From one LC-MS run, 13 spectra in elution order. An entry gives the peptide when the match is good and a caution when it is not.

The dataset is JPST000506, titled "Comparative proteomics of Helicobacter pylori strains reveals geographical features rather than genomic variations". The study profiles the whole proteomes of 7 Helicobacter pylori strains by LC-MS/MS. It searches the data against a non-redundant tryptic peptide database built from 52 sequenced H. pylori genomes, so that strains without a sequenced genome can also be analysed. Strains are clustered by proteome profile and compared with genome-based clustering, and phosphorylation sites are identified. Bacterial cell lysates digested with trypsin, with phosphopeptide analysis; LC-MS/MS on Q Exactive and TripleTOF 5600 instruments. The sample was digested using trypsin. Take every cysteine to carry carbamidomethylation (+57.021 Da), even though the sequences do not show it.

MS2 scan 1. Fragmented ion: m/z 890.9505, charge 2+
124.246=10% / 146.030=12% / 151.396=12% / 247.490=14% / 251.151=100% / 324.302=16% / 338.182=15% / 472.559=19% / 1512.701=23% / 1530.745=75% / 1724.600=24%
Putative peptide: IHSQVEANTQAQEGLR
Confidence in the match: 0.60
Competing matches: -
Labelled peaks:
124.246=10% <?> / 146.030=12% <?> / 151.396=12% <?> / 247.490=14% <?> / 251.151=100% <b2> / 324.302=16% <?> / 338.182=15% <b3> / 472.559=19% <?> / 1512.701=23% <?> / 1530.745=75% <y14> / 1724.600=24% <?>

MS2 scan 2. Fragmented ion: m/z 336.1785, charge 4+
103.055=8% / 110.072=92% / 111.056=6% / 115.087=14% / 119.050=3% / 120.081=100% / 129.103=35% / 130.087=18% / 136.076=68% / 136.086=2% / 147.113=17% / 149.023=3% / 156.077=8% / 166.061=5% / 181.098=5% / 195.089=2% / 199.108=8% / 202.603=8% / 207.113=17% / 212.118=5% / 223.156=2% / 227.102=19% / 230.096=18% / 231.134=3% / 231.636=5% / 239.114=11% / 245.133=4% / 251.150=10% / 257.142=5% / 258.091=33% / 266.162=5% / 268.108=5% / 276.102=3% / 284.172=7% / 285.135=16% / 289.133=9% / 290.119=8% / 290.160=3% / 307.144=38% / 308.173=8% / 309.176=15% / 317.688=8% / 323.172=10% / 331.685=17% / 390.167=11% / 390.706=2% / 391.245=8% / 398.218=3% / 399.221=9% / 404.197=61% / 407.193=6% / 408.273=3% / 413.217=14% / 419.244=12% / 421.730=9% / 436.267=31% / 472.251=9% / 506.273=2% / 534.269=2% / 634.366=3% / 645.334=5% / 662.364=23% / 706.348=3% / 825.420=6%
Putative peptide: KGIHPEYIPCK
Confidence in the match: 0.90
Competing matches: -
Labelled peaks:
103.055=8% <?> / 110.072=92% <imm(H)> / 111.056=6% <?> / 115.087=14% <?> / 119.050=3% <?> / 120.081=100% <?> / 129.103=35% <y1-H2O> / 130.087=18% <y1-NH3> / 136.076=68% <imm(Y)> / 136.086=2% <?> / 147.113=17% <y1> / 149.023=3% <?> / 156.077=8% <?> / 166.061=5% <?> / 181.098=5% <?> / 195.089=2% <?> / 199.108=8% <int. PE-CO> / 202.603=8% <y3++> / 207.113=17% <?> / 212.118=5% <?> / 223.156=2% <int. IH-CO> / 227.102=19% <int. PE> / 230.096=18% <int. PC-CO> / 231.134=3% <?> / 231.636=5% <?> / 239.114=11% <?> / 245.133=4% <?> / 251.150=10% <int. IH> / 257.142=5% <?> / 258.091=33% <int. PC> / 266.162=5% <?> / 268.108=5% <?> / 276.102=3% <?> / 284.172=7% <?> / 285.135=16% <?> / 289.133=9% <y2-H2O> / 290.119=8% <y2-NH3> / 290.160=3% <?> / 307.144=38% <y2> / 308.173=8% <int. GIH> / 309.176=15% <?> / 317.688=8% <?> / 323.172=10% <b6-NH3++> / 331.685=17% <b6++> / 390.167=11% <int. PEY> / 390.706=2% <?> / 391.245=8% <?> / 398.218=3% <?> / 399.221=9% <?> / 404.197=61% <y3> / 407.193=6% <?> / 408.273=3% <a4> / 413.217=14% <b7++> / 419.244=12% <b4-NH3> / 421.730=9% <?> / 436.267=31% <b4> / 472.251=9% <?> / 506.273=2% <?> / 534.269=2% <?> / 634.366=3% <a6> / 645.334=5% <b6-NH3> / 662.364=23% <b6> / 706.348=3% <?> / 825.420=6% <b7>

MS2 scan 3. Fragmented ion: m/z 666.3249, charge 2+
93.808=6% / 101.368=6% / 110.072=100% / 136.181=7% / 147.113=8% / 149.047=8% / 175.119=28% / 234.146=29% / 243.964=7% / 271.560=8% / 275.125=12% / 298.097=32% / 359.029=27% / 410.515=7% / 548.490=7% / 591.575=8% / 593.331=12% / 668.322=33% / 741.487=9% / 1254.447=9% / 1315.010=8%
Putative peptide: CHNVVEPYVSK
Confidence in the match: 0.90
Competing matches: -
Labelled peaks:
93.808=6% <?> / 101.368=6% <?> / 110.072=100% <imm(H)> / 136.181=7% <?> / 147.113=8% <y1> / 149.047=8% <?> / 175.119=28% <?> / 234.146=29% <y2> / 243.964=7% <?> / 271.560=8% <?> / 275.125=12% <?> / 298.097=32% <b2> / 359.029=27% <?> / 410.515=7% <?> / 548.490=7% <?> / 591.575=8% <?> / 593.331=12% <y5> / 668.322=33% <?> / 741.487=9% <?> / 1254.447=9% <?> / 1315.010=8% <?>

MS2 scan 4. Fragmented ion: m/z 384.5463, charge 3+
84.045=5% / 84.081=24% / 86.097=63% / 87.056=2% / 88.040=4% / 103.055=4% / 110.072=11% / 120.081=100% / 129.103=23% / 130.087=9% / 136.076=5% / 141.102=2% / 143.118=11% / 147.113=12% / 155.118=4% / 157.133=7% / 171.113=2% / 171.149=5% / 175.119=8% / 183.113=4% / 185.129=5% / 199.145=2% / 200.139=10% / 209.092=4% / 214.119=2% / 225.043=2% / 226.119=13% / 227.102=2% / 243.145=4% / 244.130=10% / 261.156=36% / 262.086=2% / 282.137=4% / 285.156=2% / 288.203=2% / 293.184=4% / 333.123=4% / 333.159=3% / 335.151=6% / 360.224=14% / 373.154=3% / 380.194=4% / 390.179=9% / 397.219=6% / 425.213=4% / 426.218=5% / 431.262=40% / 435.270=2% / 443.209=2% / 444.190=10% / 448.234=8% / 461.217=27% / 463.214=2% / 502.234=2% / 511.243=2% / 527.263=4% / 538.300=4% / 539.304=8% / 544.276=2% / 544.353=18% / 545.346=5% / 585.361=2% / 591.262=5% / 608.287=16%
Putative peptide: KM(+15.99)NAFLAVNK
Confidence in the match: 0.99
Competing matches: -
Labelled peaks:
84.045=5% <?> / 84.081=24% <imm(K-NH3)> / 86.097=63% <imm(L/I)> / 87.056=2% <imm(N)> / 88.040=4% <?> / 103.055=4% <?> / 110.072=11% <?> / 120.081=100% <imm(F)> / 129.103=23% <y1-H2O> / 130.087=9% <y1-NH3> / 136.076=5% <?> / 141.102=2% <?> / 143.118=11% <int. AV-CO> / 147.113=12% <y1> / 155.118=4% <?> / 157.133=7% <int. LA-CO> / 171.113=2% <int. AV> / 171.149=5% <?> / 175.119=8% <?> / 183.113=4% <?> / 185.129=5% <int. LA> / 199.145=2% <?> / 200.139=10% <?> / 209.092=4% <?> / 214.119=2% <int. VN> / 225.043=2% <?> / 226.119=13% <?> / 227.102=2% <?> / 243.145=4% <y2-H2O> / 244.130=10% <y2-NH3> / 261.156=36% <y2> / 262.086=2% <int. M(+15.99)N> / 282.137=4% <?> / 285.156=2% <int. AVN> / 288.203=2% <?> / 293.184=4% <?> / 333.123=4% <int. M(+15.99)NA> / 333.159=3% <?> / 335.151=6% <?> / 360.224=14% <y3> / 373.154=3% <b3-NH3> / 380.194=4% <?> / 390.179=9% <b3> / 397.219=6% <b4-CH4SO> / 425.213=4% <?> / 426.218=5% <?> / 431.262=40% <y4> / 435.270=2% <?> / 443.209=2% <b4-H2O> / 444.190=10% <b4-NH3> / 448.234=8% <?> / 461.217=27% <b4> / 463.214=2% <?> / 502.234=2% <?> / 511.243=2% <?> / 527.263=4% <?> / 538.300=4% <?> / 539.304=8% <?> / 544.276=2% <?> / 544.353=18% <?> / 545.346=5% <?> / 585.361=2% <?> / 591.262=5% <b5-NH3> / 608.287=16% <b5>

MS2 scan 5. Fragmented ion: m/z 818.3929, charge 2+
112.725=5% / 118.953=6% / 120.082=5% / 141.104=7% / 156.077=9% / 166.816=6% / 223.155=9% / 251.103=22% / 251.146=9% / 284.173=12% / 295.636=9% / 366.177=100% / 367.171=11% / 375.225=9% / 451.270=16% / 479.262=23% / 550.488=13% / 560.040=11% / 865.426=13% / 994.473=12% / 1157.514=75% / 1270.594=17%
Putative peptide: IDHLYEDLHSEHK
Confidence in the match: 0.90
Competing matches: -
Labelled peaks:
112.725=5% <?> / 118.953=6% <?> / 120.082=5% <?> / 141.104=7% <?> / 156.077=9% <?> / 166.816=6% <?> / 223.155=9% <?> / 251.103=22% <?> / 251.146=9% <?> / 284.173=12% <y2> / 295.636=9% <?> / 366.177=100% <b3> / 367.171=11% <?> / 375.225=9% <?> / 451.270=16% <a4> / 479.262=23% <b4> / 550.488=13% <?> / 560.040=11% <?> / 865.426=13% <y7> / 994.473=12% <y8> / 1157.514=75% <y9> / 1270.594=17% <y10>

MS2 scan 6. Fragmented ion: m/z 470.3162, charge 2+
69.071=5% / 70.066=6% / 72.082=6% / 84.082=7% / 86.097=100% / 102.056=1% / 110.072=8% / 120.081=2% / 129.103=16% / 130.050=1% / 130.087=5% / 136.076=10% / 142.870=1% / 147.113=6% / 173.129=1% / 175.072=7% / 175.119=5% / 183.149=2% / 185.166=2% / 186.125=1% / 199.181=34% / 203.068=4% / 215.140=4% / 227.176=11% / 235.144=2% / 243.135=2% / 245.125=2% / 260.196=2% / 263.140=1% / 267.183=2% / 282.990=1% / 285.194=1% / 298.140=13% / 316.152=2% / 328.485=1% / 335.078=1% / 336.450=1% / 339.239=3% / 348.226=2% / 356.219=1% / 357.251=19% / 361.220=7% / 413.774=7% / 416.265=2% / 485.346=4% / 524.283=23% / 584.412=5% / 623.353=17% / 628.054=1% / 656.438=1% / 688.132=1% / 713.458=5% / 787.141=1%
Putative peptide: ILEVKPLK
Confidence in the match: 0.99
Competing matches: -
Labelled peaks:
69.071=5% <?> / 70.066=6% <imm(P)> / 72.082=6% <imm(V)> / 84.082=7% <imm(K-NH3)> / 86.097=100% <imm(L/I)> / 102.056=1% <imm(E)> / 110.072=8% <?> / 120.081=2% <?> / 129.103=16% <y1-H2O> / 130.050=1% <?> / 130.087=5% <y1-NH3> / 136.076=10% <?> / 142.870=1% <?> / 147.113=6% <y1> / 173.129=1% <?> / 175.072=7% <?> / 175.119=5% <?> / 183.149=2% <?> / 185.166=2% <?> / 186.125=1% <?> / 199.181=34% <a2> / 203.068=4% <?> / 215.140=4% <int. LE-CO> / 227.176=11% <b2> / 235.144=2% <?> / 243.135=2% <int. LE> / 245.125=2% <?> / 260.196=2% <y2> / 263.140=1% <?> / 267.183=2% <?> / 282.990=1% <?> / 285.194=1% <?> / 298.140=13% <?> / 316.152=2% <?> / 328.485=1% <?> / 335.078=1% <?> / 336.450=1% <?> / 339.239=3% <y3-H2O> / 348.226=2% <y6-H2O++> / 356.219=1% <b3> / 357.251=19% <y3> / 361.220=7% <?> / 413.774=7% <y7++> / 416.265=2% <?> / 485.346=4% <y4> / 524.283=23% <?> / 584.412=5% <y5> / 623.353=17% <?> / 628.054=1% <?> / 656.438=1% <?> / 688.132=1% <?> / 713.458=5% <y6> / 787.141=1% <?>
Likely also present: DSIVYVSR, 2+, precursor 469.75. Ions: 175.119 is y1, 203.068 is b2, 316.152 is b3, 361.220 is y3, 524.283 is y4, 623.353 is y5

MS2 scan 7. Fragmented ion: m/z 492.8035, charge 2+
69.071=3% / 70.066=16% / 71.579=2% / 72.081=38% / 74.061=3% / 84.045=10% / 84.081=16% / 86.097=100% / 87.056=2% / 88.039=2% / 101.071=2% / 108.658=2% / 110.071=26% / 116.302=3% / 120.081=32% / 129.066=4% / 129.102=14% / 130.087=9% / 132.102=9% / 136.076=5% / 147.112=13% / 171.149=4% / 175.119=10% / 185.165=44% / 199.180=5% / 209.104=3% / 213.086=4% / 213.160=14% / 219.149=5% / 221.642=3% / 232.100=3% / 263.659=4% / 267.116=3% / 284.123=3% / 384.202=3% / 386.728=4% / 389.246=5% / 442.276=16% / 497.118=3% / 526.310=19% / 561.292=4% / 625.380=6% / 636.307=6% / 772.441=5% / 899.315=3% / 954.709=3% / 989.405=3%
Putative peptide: VIFVHTLR
Confidence in the match: 0.98
Competing matches: -
Labelled peaks:
69.071=3% <?> / 70.066=16% <?> / 71.579=2% <?> / 72.081=38% <imm(V)> / 74.061=3% <imm(T)> / 84.045=10% <?> / 84.081=16% <?> / 86.097=100% <imm(L/I)> / 87.056=2% <?> / 88.039=2% <?> / 101.071=2% <?> / 108.658=2% <?> / 110.071=26% <imm(H)> / 116.302=3% <?> / 120.081=32% <imm(F)> / 129.066=4% <?> / 129.102=14% <?> / 130.087=9% <?> / 132.102=9% <?> / 136.076=5% <?> / 147.112=13% <?> / 171.149=4% <?> / 175.119=10% <y1> / 185.165=44% <a2> / 199.180=5% <?> / 209.104=3% <?> / 213.086=4% <?> / 213.160=14% <b2> / 219.149=5% <?> / 221.642=3% <?> / 232.100=3% <?> / 263.659=4% <y4++> / 267.116=3% <?> / 284.123=3% <?> / 384.202=3% <int. FVH> / 386.728=4% <y6++> / 389.246=5% <y3> / 442.276=16% <?> / 497.118=3% <?> / 526.310=19% <y4> / 561.292=4% <?> / 625.380=6% <y5> / 636.307=6% <?> / 772.441=5% <y6> / 899.315=3% <?> / 954.709=3% <?> / 989.405=3% <?>

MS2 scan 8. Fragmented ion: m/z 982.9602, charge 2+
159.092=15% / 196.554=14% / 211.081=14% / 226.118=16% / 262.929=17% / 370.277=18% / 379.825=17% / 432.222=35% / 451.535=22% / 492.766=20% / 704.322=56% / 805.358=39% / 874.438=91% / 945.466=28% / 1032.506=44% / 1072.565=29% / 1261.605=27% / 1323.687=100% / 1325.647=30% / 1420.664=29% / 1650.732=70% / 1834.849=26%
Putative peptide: KWTEMEQSAGLGGSAGNNK
Confidence in the match: 0.90
Competing matches: -
Labelled peaks:
159.092=15% <imm(W)> / 196.554=14% <?> / 211.081=14% <?> / 226.118=16% <?> / 262.929=17% <?> / 370.277=18% <?> / 379.825=17% <?> / 432.222=35% <y4> / 451.535=22% <?> / 492.766=20% <?> / 704.322=56% <y8> / 805.358=39% <b6> / 874.438=91% <y10> / 945.466=28% <y11> / 1032.506=44% <y12> / 1072.565=29% <?> / 1261.605=27% <b11> / 1323.687=100% <?> / 1325.647=30% <?> / 1420.664=29% <y15> / 1650.732=70% <y17> / 1834.849=26% <?>

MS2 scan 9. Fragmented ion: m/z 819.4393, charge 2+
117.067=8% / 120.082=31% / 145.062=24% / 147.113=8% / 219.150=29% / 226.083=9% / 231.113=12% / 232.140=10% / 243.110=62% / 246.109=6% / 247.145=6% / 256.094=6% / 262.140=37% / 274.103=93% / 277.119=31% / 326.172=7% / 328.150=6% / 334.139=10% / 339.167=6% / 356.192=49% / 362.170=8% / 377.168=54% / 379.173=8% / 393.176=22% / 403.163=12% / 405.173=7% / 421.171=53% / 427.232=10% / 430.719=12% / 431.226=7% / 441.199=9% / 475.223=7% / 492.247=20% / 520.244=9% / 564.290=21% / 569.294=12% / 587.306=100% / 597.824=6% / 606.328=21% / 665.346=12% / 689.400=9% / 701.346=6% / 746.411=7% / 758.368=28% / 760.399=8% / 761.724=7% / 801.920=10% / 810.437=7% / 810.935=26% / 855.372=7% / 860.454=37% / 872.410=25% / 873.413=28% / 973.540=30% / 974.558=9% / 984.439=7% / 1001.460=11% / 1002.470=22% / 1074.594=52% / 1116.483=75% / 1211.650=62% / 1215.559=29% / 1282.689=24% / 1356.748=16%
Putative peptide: NQLAHTLNGSSLAVGR
Confidence in the match: 0.99
Competing matches: -
Labelled peaks:
117.067=8% <?> / 120.082=31% <?> / 145.062=24% <?> / 147.113=8% <?> / 219.150=29% <?> / 226.083=9% <b2-NH3> / 231.113=12% <?> / 232.140=10% <y2> / 243.110=62% <b2> / 246.109=6% <?> / 247.145=6% <?> / 256.094=6% <?> / 262.140=37% <?> / 274.103=93% <?> / 277.119=31% <?> / 326.172=7% <?> / 328.150=6% <?> / 334.139=10% <?> / 339.167=6% <b3-NH3> / 356.192=49% <b3> / 362.170=8% <?> / 377.168=54% <?> / 379.173=8% <?> / 393.176=22% <?> / 403.163=12% <?> / 405.173=7% <?> / 421.171=53% <?> / 427.232=10% <b4> / 430.719=12% <?> / 431.226=7% <?> / 441.199=9% <?> / 475.223=7% <?> / 492.247=20% <?> / 520.244=9% <?> / 564.290=21% <b5> / 569.294=12% <?> / 587.306=100% <?> / 597.824=6% <y12-NH3++> / 606.328=21% <y12++> / 665.346=12% <b6> / 689.400=9% <y7> / 701.346=6% <?> / 746.411=7% <y8> / 758.368=28% <?> / 760.399=8% <b7-H2O> / 761.724=7% <?> / 801.920=10% <?> / 810.437=7% <parent-H2O++> / 810.935=26% <parent-NH3++> / 855.372=7% <?> / 860.454=37% <y9> / 872.410=25% <?> / 873.413=28% <?> / 973.540=30% <y10> / 974.558=9% <?> / 984.439=7% <?> / 1001.460=11% <?> / 1002.470=22% <?> / 1074.594=52% <y11> / 1116.483=75% <?> / 1211.650=62% <y12> / 1215.559=29% <?> / 1282.689=24% <y13> / 1356.748=16% <?>
Likely also present: SGEFVDENGNPIDDK, 2+, precursor 818.36. Ions: 145.062 is b2, 147.113 is y1, 262.140 is y2, 274.103 is b3, 377.168 is y3, 421.171 is b4, 520.244 is b5, 587.306 is y5, 701.346 is y6, 758.368 is y7, 872.410 is y8, 1001.460 is y9, 1116.483 is y10

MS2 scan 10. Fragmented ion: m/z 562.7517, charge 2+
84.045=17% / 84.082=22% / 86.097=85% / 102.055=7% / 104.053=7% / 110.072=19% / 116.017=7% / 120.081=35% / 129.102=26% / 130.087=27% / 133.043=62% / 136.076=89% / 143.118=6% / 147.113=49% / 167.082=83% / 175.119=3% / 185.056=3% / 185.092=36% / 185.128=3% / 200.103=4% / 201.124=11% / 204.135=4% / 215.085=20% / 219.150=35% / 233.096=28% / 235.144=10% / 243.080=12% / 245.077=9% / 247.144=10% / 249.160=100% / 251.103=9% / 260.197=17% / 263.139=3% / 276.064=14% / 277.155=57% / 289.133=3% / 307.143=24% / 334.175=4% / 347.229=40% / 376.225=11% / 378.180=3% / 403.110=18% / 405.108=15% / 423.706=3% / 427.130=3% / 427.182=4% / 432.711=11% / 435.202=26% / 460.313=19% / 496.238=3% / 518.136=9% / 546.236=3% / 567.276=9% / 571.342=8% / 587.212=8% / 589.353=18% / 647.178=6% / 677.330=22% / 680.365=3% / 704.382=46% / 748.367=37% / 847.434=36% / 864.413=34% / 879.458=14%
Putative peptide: EMCDELSIK
Confidence in the match: 0.99
Competing matches: -
Labelled peaks:
84.045=17% <imm(E-H2O)> / 84.082=22% <imm(K-NH3)> / 86.097=85% <imm(L/I)> / 102.055=7% <a1> / 104.053=7% <imm(M)> / 110.072=19% <?> / 116.017=7% <?> / 120.081=35% <?> / 129.102=26% <y1-H2O> / 130.087=27% <y1-NH3> / 133.043=62% <imm(C(cam))> / 136.076=89% <?> / 143.118=6% <?> / 147.113=49% <y1> / 167.082=83% <?> / 175.119=3% <?> / 185.056=3% <?> / 185.092=36% <?> / 185.128=3% <?> / 200.103=4% <?> / 201.124=11% <?> / 204.135=4% <?> / 215.085=20% <?> / 219.150=35% <?> / 233.096=28% <a2> / 235.144=10% <?> / 243.080=12% <b2-H2O> / 245.077=9% <?> / 247.144=10% <?> / 249.160=100% <?> / 251.103=9% <?> / 260.197=17% <y2> / 263.139=3% <?> / 276.064=14% <?> / 277.155=57% <?> / 289.133=3% <?> / 307.143=24% <?> / 334.175=4% <?> / 347.229=40% <y3> / 376.225=11% <?> / 378.180=3% <?> / 403.110=18% <b3-H2O> / 405.108=15% <int. CDE> / 423.706=3% <y7-H2O++> / 427.130=3% <?> / 427.182=4% <?> / 432.711=11% <y7++> / 435.202=26% <?> / 460.313=19% <y4> / 496.238=3% <?> / 518.136=9% <b4-H2O> / 546.236=3% <?> / 567.276=9% <?> / 571.342=8% <y5-H2O> / 587.212=8% <?> / 589.353=18% <y5> / 647.178=6% <b5-H2O> / 677.330=22% <?> / 680.365=3% <?> / 704.382=46% <y6> / 748.367=37% <?> / 847.434=36% <?> / 864.413=34% <y7> / 879.458=14% <?>
Likely also present: IYVALEGACK, 2+, precursor 562.29. Ions: 277.155 is b2, 307.143 is y2, 376.225 is b3, 378.180 is y3, 435.202 is y4, 677.330 is y6, 748.367 is y7, 847.434 is y8

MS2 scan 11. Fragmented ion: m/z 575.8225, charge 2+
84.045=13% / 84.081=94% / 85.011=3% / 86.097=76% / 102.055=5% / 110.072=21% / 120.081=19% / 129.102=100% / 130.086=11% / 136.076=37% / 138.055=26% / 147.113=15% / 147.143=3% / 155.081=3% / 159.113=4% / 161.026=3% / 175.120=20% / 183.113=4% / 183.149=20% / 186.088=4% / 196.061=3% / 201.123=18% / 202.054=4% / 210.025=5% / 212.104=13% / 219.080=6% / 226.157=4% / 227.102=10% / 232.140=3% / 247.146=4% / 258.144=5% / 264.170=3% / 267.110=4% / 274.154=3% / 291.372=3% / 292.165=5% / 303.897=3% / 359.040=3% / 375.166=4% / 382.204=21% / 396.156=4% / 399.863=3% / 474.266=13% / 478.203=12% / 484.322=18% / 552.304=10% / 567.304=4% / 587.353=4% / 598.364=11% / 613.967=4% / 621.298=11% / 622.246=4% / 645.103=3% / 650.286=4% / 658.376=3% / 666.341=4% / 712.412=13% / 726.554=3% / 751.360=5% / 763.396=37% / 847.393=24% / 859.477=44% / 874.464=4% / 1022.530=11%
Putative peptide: KYFNNPLVR
Confidence in the match: 0.99
Competing matches: -
Labelled peaks:
84.045=13% <?> / 84.081=94% <imm(K-NH3)> / 85.011=3% <?> / 86.097=76% <imm(L/I)> / 102.055=5% <?> / 110.072=21% <?> / 120.081=19% <imm(F)> / 129.102=100% <?> / 130.086=11% <?> / 136.076=37% <imm(Y)> / 138.055=26% <?> / 147.113=15% <?> / 147.143=3% <?> / 155.081=3% <?> / 159.113=4% <?> / 161.026=3% <?> / 175.120=20% <y1> / 183.113=4% <?> / 183.149=20% <?> / 186.088=4% <?> / 196.061=3% <?> / 201.123=18% <?> / 202.054=4% <?> / 210.025=5% <?> / 212.104=13% <?> / 219.080=6% <?> / 226.157=4% <?> / 227.102=10% <?> / 232.140=3% <?> / 247.146=4% <?> / 258.144=5% <?> / 264.170=3% <a2> / 267.110=4% <?> / 274.154=3% <b2-H2O> / 291.372=3% <?> / 292.165=5% <b2> / 303.897=3% <?> / 359.040=3% <?> / 375.166=4% <?> / 382.204=21% <?> / 396.156=4% <?> / 399.863=3% <?> / 474.266=13% <?> / 478.203=12% <?> / 484.322=18% <y4> / 552.304=10% <?> / 567.304=4% <parent-NH3++> / 587.353=4% <?> / 598.364=11% <y5> / 613.967=4% <?> / 621.298=11% <?> / 622.246=4% <?> / 645.103=3% <?> / 650.286=4% <b5-NH3> / 658.376=3% <?> / 666.341=4% <?> / 712.412=13% <y6> / 726.554=3% <?> / 751.360=5% <?> / 763.396=37% <?> / 847.393=24% <?> / 859.477=44% <y7> / 874.464=4% <?> / 1022.530=11% <y8>
Likely also present: KPHEEPEIPNYLEK, 3+, precursor 574.96. Ions: 147.113 is y1, 226.157 is b2, 552.304 is y4, 621.298 is b5, 666.341 is y5, 763.396 is y6, 847.393 is b7

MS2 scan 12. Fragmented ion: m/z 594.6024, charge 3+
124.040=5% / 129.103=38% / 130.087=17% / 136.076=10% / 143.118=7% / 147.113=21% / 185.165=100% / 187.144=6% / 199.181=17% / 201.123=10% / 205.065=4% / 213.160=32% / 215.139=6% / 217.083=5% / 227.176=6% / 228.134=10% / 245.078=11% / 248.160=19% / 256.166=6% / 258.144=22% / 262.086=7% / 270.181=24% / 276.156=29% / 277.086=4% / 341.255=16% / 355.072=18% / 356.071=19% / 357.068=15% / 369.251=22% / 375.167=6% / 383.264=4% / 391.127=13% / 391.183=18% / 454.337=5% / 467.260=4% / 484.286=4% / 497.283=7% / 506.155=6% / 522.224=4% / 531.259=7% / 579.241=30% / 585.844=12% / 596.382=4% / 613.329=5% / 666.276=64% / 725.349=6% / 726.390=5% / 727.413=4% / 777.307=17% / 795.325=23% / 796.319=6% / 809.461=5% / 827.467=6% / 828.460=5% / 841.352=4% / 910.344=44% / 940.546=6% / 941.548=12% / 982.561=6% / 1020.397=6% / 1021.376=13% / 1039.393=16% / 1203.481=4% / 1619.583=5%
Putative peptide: LVGVLNM(+15.99)EDESGMDEK
Confidence in the match: 0.99
Competing matches: -
Labelled peaks:
124.040=5% <?> / 129.103=38% <y1-H2O> / 130.087=17% <y1-NH3> / 136.076=10% <?> / 143.118=7% <?> / 147.113=21% <y1> / 185.165=100% <a2> / 187.144=6% <?> / 199.181=17% <?> / 201.123=10% <?> / 205.065=4% <?> / 213.160=32% <b2> / 215.139=6% <?> / 217.083=5% <int. ES> / 227.176=6% <?> / 228.134=10% <int. LN> / 245.078=11% <int. ED> / 248.160=19% <?> / 256.166=6% <int. VGV> / 258.144=22% <y2-H2O> / 262.086=7% <int. NM(+15.99)> / 270.181=24% <b3> / 276.156=29% <y2> / 277.086=4% <int. M(+15.99)E> / 341.255=16% <a4> / 355.072=18% <?> / 356.071=19% <?> / 357.068=15% <?> / 369.251=22% <b4> / 375.167=6% <int. LNM(+15.99)> / 383.264=4% <?> / 391.127=13% <int. NM(+15.99)E> / 391.183=18% <y3> / 454.337=5% <?> / 467.260=4% <?> / 484.286=4% <?> / 497.283=7% <?> / 506.155=6% <int. NM(+15.99)ED> / 522.224=4% <y4> / 531.259=7% <?> / 579.241=30% <y5> / 585.844=12% <?> / 596.382=4% <b6> / 613.329=5% <?> / 666.276=64% <y6> / 725.349=6% <?> / 726.390=5% <b7-NH3> / 727.413=4% <?> / 777.307=17% <y7-H2O> / 795.325=23% <y7> / 796.319=6% <?> / 809.461=5% <?> / 827.467=6% <?> / 828.460=5% <?> / 841.352=4% <?> / 910.344=44% <y8> / 940.546=6% <?> / 941.548=12% <?> / 982.561=6% <?> / 1020.397=6% <?> / 1021.376=13% <y9-H2O> / 1039.393=16% <y9> / 1203.481=4% <?> / 1619.583=5% <?>

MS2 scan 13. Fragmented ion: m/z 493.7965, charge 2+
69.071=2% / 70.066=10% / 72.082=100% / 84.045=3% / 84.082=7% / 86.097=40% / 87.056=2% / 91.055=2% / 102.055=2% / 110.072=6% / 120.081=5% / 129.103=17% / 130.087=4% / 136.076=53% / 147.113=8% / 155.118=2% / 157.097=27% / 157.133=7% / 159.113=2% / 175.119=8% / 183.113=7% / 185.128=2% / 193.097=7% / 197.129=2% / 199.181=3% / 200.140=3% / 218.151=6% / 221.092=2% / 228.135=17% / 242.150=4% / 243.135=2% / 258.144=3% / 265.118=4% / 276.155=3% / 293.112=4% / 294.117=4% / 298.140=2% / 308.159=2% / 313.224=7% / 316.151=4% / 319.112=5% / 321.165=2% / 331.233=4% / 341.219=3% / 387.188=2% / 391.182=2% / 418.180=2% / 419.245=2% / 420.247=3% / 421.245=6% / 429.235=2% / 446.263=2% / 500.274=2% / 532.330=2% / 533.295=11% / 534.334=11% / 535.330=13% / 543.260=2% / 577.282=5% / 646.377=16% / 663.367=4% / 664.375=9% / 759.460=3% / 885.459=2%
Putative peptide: VGALLSDIAK
Confidence in the match: 0.99
Competing matches: -
Labelled peaks:
69.071=2% <?> / 70.066=10% <?> / 72.082=100% <imm(V)> / 84.045=3% <?> / 84.082=7% <imm(K-NH3)> / 86.097=40% <imm(L/I)> / 87.056=2% <?> / 91.055=2% <?> / 102.055=2% <?> / 110.072=6% <?> / 120.081=5% <?> / 129.103=17% <a2> / 130.087=4% <y1-NH3> / 136.076=53% <?> / 147.113=8% <y1> / 155.118=2% <?> / 157.097=27% <b2> / 157.133=7% <int. AL-CO> / 159.113=2% <?> / 175.119=8% <?> / 183.113=7% <?> / 185.128=2% <int. AL> / 193.097=7% <?> / 197.129=2% <?> / 199.181=3% <?> / 200.140=3% <a3> / 218.151=6% <y2> / 221.092=2% <?> / 228.135=17% <b3> / 242.150=4% <int. GAL> / 243.135=2% <?> / 258.144=3% <y5-H2O++> / 265.118=4% <?> / 276.155=3% <?> / 293.112=4% <?> / 294.117=4% <?> / 298.140=2% <int. LSD-H2O> / 308.159=2% <?> / 313.224=7% <y3-H2O> / 316.151=4% <int. LSD> / 319.112=5% <?> / 321.165=2% <?> / 331.233=4% <y3> / 341.219=3% <b4> / 387.188=2% <int. SDIA> / 391.182=2% <?> / 418.180=2% <?> / 419.245=2% <?> / 420.247=3% <?> / 421.245=6% <?> / 429.235=2% <y4-NH3> / 446.263=2% <y4> / 500.274=2% <?> / 532.330=2% <?> / 533.295=11% <y5> / 534.334=11% <?> / 535.330=13% <?> / 543.260=2% <?> / 577.282=5% <?> / 646.377=16% <y6> / 663.367=4% <?> / 664.375=9% <?> / 759.460=3% <y7> / 885.459=2% <?>